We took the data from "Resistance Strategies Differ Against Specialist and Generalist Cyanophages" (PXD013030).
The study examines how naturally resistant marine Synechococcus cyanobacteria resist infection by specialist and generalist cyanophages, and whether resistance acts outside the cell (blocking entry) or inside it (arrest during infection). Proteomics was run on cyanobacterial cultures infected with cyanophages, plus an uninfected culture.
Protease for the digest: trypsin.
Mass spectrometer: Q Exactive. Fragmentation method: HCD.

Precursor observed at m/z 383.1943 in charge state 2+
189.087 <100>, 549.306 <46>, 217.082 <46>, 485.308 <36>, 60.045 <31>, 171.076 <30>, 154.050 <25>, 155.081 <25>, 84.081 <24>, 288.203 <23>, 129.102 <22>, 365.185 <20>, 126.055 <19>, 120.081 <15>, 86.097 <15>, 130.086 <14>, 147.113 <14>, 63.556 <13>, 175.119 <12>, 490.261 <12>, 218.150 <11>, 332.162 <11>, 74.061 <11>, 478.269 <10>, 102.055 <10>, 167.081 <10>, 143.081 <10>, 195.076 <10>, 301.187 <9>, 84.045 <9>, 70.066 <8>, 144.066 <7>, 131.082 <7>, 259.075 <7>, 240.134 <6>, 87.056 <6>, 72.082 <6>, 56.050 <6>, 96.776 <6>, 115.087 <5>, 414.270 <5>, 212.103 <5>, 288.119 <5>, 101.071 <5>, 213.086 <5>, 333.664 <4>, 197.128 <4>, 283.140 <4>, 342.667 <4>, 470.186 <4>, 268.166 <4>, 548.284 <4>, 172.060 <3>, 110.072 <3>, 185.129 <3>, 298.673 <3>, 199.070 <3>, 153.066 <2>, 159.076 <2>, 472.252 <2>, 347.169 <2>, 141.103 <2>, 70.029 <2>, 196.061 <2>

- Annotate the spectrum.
  y(1) (147.113), y(2) (218.150), y(3) (365.185), y(4) (478.269), y(5) (549.306), b(2) (217.082), b(3) (288.119), y(1)-H2O (129.102), y(1)-NH3 (130.086), y(3)-CH4SO (301.187), y(4)-CH4SO (414.270), y(5)-CH4SO (485.308), b(2)-H2O (199.070), a(1) (60.045), a(2) (189.087), internal-AIM[+15.9949] (332.162), imm(E-H2O) (84.045), imm(K-NH3) (84.081), imm(L/I) (86.097), imm(E) (102.055)

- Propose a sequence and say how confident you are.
  - SEAIM[+15.9949]AK: 99%

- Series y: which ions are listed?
  y1, y2, y3, y4 and y5.

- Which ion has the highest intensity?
  The ion at m/z 189.087 is a(2), corresponding to the first 2 residues (SE), charge 1+, minus CO.